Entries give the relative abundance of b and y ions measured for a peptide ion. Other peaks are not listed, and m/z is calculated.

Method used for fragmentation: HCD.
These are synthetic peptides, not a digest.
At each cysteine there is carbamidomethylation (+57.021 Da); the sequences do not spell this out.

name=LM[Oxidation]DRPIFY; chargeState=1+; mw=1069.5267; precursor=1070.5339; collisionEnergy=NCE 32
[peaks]
261.127 = 7 b2
329.150 = 15 y2
532.255 = 19 b4
539.286 = 30 y4
695.388 = 100 y5
810.414 = 20 y6
889.460 = 6 b7
//

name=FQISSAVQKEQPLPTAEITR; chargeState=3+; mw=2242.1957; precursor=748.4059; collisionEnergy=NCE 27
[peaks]
175.119 = 7 y1
276.134 = 100 b2
389.218 = 14 b3
394.219 = 23 y7 2+
476.250 = 4 b4
499.287 = 6 y9 2+
518.293 = 3 y4
589.330 = 3 y5
623.825 = 9 b11 2+
634.320 = 5 b6
672.351 = 7 b12 2+
690.378 = 3 y6
691.886 = 7 y12 2+
728.893 = 2 b13 2+
733.388 = 3 b7
755.915 = 6 y13 2+
787.431 = 87 y7
805.449 = 10 y14 2+
840.968 = 7 y15 2+
884.484 = 16 y16 2+
900.515 = 7 y8
927.983 = 42 b17 2+
928.000 = 42 y17 2+
984.525 = 62 b18 2+
984.542 = 62 y18 2+
997.568 = 38 y9
1118.584 = 5 b10
1125.626 = 5 y10
1246.643 = 6 b11
1254.669 = 7 y11
//

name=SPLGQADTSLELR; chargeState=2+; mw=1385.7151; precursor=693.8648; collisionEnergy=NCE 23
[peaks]
175.119 = 26 y1
185.092 = 26 b2
288.203 = 33 y2
298.176 = 32 b3
355.198 = 22 b4
417.246 = 13 y3
483.256 = 35 b5
554.293 = 24 b6
601.822 = 34 y11 2+
617.362 = 14 y5
650.349 = 40 y12 2+
669.320 = 15 b7
718.409 = 26 y6
833.436 = 45 y7
857.400 = 7 b9
904.473 = 100 y8
970.484 = 7 b10
1032.532 = 38 y9
1089.553 = 77 y10
1202.638 = 23 y11
//

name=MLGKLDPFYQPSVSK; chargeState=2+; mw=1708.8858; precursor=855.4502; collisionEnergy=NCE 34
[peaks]
147.113 = 18 y1
234.145 = 36 y2
245.132 = 35 b2
302.153 = 6 b3
333.213 = 5 y3
430.248 = 9 b4
517.298 = 100 y5
543.332 = 35 b5
658.359 = 39 b6
808.420 = 7 y7
1052.541 = 79 y9
1065.544 = 7 b9
1167.568 = 22 y10
1193.602 = 7 b10
//

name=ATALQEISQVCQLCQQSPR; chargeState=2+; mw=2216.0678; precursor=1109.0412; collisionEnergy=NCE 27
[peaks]
175.119 = 4 y1
244.129 = 12 b3
272.172 = 38 y2
357.213 = 11 b4
359.204 = 39 y3
485.272 = 13 b5
487.262 = 18 y4
614.314 = 36 b6
615.321 = 24 y5
727.398 = 28 b7
745.846 = 2 y12 2+
775.352 = 53 y6
814.430 = 7 b8
888.436 = 25 y7
930.938 = 5 y15 2+
942.489 = 14 b9
987.480 = 2 y16 2+
1016.494 = 22 y8
1041.557 = 27 b10
1176.525 = 100 y9
1201.588 = 4 b11
1275.593 = 54 y10
1329.647 = 5 b12
1403.652 = 29 y11
1442.731 = 9 b13
1490.684 = 93 y12
1602.761 = 3 b14
1603.768 = 32 y13
1732.811 = 22 y14
1860.869 = 8 y15
//

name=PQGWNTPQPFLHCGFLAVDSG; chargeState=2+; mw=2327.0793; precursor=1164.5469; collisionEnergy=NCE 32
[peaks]
226.119 = 100 b2
283.140 = 47 b3
469.219 = 42 b4
583.262 = 18 b5
684.310 = 18 b6
884.407 = 18 b15 2+
909.421 = 32 b8
976.467 = 35 b17 2+
1062.467 = 35 y10
1419.673 = 33 y13
1547.731 = 12 y14
1644.784 = 14 y15
//